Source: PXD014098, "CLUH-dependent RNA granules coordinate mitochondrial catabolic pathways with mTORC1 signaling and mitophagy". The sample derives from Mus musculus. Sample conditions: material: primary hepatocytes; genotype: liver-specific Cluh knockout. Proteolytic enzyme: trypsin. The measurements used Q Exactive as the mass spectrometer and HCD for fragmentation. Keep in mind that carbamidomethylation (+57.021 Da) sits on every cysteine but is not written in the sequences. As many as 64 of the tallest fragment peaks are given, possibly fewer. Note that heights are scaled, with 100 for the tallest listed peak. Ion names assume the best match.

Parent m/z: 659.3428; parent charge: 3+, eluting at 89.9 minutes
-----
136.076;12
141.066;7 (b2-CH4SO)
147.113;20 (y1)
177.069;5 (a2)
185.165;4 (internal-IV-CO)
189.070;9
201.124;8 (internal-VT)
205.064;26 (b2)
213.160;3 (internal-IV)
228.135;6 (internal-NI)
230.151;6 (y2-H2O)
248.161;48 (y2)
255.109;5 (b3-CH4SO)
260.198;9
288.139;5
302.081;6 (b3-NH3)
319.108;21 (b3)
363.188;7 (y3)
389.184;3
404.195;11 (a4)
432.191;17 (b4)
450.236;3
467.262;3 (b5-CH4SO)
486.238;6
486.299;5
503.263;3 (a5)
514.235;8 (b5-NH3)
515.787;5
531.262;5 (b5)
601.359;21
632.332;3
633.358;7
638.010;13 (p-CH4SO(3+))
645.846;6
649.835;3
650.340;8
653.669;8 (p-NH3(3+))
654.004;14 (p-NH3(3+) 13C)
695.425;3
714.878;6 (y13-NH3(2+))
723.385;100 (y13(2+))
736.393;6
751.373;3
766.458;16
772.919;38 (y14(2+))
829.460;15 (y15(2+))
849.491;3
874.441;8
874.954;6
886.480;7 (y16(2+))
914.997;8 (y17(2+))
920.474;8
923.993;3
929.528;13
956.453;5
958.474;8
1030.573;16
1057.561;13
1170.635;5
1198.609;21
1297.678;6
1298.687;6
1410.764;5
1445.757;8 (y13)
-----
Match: M(+15.99)GNIVPLNSSREVTVDTK
Posterior probability: 90%
Next best: none
Mods: oxidation on M1; Chemical formula: C82H142N24O30S; Theoretical neutral mass: 1975.0044 Da; Intensity explained: 63%; Bonds covered: 8 of 17; Precursor neutral mass: 1975.007 Da; Order not fixed by the main ion series: P6-V15